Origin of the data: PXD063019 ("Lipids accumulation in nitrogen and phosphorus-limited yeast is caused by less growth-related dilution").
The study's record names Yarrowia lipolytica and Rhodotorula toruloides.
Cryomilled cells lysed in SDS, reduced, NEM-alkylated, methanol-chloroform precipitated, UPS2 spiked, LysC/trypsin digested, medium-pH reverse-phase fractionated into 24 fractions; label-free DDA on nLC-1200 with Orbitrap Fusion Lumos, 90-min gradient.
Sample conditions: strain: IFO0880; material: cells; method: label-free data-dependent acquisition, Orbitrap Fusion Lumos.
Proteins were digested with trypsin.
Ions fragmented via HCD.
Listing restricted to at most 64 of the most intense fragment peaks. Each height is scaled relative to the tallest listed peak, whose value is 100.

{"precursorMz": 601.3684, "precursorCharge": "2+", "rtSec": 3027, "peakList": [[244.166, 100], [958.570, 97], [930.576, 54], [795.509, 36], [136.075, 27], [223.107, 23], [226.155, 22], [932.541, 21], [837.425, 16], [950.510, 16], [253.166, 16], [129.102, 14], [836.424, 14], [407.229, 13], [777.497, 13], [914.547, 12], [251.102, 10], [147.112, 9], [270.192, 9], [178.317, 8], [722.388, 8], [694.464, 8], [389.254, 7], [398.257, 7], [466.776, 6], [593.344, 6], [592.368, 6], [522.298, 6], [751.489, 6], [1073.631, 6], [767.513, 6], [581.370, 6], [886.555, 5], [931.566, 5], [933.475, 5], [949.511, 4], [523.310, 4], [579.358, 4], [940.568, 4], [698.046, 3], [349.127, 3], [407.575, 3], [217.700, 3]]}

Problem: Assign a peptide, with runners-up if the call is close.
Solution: LRPLTLTYPK (0.99)

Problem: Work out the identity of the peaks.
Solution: y1-H2O 129.10 | imm Y 136.08 | y1 147.11 | y2-H2O 226.16 | y2 244.17 | b2-NH3 253.17 | b2 270.19 | b7-H2O++ 389.25 | b7++ 398.26 | y3 407.23 | y8++ 466.78 | b5 581.37 | precursor-H2O++ 592.37 | b6 694.46 | a7 767.51 | b7-H2O 777.50 | b7 795.51 | a8 930.58 | y8 932.54 | b8-H2O 940.57 | b8 958.57

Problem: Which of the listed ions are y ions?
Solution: y1, y2, y3 and y8.

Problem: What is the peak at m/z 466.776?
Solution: At m/z 466.776: y8++, corresponding to the last 8 residues (PLTLTYPK), charge 2+.

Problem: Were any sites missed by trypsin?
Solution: It has none.

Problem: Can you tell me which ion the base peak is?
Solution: The peak at m/z 244.166 is y2: the last 2 residues (PK), charge 1+.